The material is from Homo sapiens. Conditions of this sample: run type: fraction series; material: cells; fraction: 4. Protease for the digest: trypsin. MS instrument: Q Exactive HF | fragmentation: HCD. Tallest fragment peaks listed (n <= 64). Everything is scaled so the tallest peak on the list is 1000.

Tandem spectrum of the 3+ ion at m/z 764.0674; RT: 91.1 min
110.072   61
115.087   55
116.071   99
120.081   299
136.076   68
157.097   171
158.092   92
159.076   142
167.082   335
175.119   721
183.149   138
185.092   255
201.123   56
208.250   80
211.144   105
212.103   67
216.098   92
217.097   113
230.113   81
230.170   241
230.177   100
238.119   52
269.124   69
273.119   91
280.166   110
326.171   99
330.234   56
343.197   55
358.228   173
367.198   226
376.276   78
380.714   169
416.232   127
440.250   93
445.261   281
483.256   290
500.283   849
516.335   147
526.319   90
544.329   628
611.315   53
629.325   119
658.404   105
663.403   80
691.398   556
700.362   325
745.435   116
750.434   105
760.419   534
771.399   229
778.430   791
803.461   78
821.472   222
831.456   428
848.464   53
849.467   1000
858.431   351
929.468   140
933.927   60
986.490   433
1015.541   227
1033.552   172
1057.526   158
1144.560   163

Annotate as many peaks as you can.
175.119 -> y1 +R, 500.283 -> y4 +PLD, 629.325 -> y5 +E, 700.362 -> y6 +A, 771.399 -> y7 +A, 858.431 -> y8 +S, 929.468 -> y9 +A, 986.490 -> y10 +G, 1057.526 -> y11 +A, 1144.560 -> y12 +S, 358.228 -> b1 +(tmt)-Q, 445.261 -> b2 +S, 544.329 -> b3 +V, 691.398 -> b4 +F, 778.430 -> b5 +S, 849.467 -> b6 +A, 1033.552 -> b8 +PS, 158.092 -> y1-NH3, 273.119 -> y2-NH3, 483.256 -> y4-NH3, 611.315 -> y5-H2O, 526.319 -> b3-H2O, 760.419 -> b5-H2O, 831.456 -> b6-H2O, 1015.541 -> b8-H2O, 330.234 -> a1, 516.335 -> a3, 663.403 -> a4, 750.434 -> a5, 821.472 -> a6, 157.097 -> PS-CO internal, 159.076 -> SA internal, 167.082 -> PS-H2O internal, 183.149 -> PL-CO internal, 185.092 -> PS internal, 201.123 -> SL internal, 211.144 -> PL internal, 212.103 -> ASA-H2O internal, 216.098 -> SAG internal, 230.113 -> ASA internal, 326.171 -> PLD internal, 120.081 -> imm(F), 230.170 -> whole tag

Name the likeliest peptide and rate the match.
(tmt)-QSVFSAPSLSAGASAAEPLDR
Certainty: secure, 99%